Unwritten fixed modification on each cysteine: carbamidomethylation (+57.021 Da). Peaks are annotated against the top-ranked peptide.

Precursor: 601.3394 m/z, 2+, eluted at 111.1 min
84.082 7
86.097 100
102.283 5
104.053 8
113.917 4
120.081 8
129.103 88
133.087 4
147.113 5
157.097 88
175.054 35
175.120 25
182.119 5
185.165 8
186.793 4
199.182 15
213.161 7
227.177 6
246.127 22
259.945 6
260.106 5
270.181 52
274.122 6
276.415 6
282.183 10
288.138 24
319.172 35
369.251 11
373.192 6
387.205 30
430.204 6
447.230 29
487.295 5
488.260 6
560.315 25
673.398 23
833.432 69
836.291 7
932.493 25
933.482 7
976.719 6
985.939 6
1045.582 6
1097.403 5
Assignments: 86.097 is immonium L/I | 129.103 is a1 | 157.097 is b1 | 175.120 is y1 | 185.165 is int. LV-CO | 199.182 is int. LL-CO | 213.161 is int. LV | 227.177 is int. LL | 246.127 is int. CL-CO | 260.106 is int. VC | 270.181 is b2 | 274.122 is int. CL | 319.172 is y3 | 369.251 is b3 | 373.192 is int. LVC | 387.205 is int. CLL | 430.204 is y4-NH3 | 447.230 is y4 | 560.315 is y5 | 673.398 is y6 | 833.432 is y7 | 932.493 is y8 | 1045.582 is y9
Peptide matches:
1. (carb)-ILVCLLQGSR - very high, 99%
Precursor mass error: -0.5 ppm | Matched intensity: 80% | Backbone bonds with an ion: 8 of 9 | Order not fixed by the main ion series: G8-S9

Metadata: The sample was sourced from Homo sapiens. The study proposes a Null-Test strategy based on random matching to check whether peptide identification algorithms in shotgun proteomics tend to make mistakes or over-fit, validating target-decoy FDR estimation. A single human shotgun proteomics run is provided as test data. Sample details: method: shotgun proteomics, Q Exactive. The peptides result from digestion with trypsin. Fragmentation was carried out by HCD.